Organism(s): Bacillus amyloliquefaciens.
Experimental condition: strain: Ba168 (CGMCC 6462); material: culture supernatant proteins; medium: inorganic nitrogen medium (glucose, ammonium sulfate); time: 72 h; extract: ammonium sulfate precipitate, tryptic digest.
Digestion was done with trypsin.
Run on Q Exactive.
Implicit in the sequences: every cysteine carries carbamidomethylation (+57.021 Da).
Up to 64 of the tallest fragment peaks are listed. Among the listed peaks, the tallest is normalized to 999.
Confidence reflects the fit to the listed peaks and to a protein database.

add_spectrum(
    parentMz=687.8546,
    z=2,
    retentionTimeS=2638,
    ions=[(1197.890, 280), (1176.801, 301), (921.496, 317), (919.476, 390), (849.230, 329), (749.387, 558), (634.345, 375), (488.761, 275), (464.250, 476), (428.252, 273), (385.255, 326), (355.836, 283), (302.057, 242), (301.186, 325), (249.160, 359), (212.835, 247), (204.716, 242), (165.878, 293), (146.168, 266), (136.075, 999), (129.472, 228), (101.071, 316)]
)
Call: GAVNNGIDGIYGPK [90%]
Modified residues: none
Calculated monoisotopic mass: 1373.6939 Da
Mass error: +0.5 ppm
Intensity explained: 45%
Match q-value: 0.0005
Source protein: N-acetylmuramoyl-L-alanine amidase (PV946_10010, A0AAP3YFC5)
Location: 247-260
Organism: Bacillus amyloliquefaciens
Measured neutral mass: 1373.695 Da
Residues whose order the peaks leave open: G1-N5, G6-I7, G9-I10, G12-K14
Matched peaks:
101.071 a2
136.075 imm. Y
301.186 y3
464.250 y4
634.345 y6
749.387 y7
919.476 y9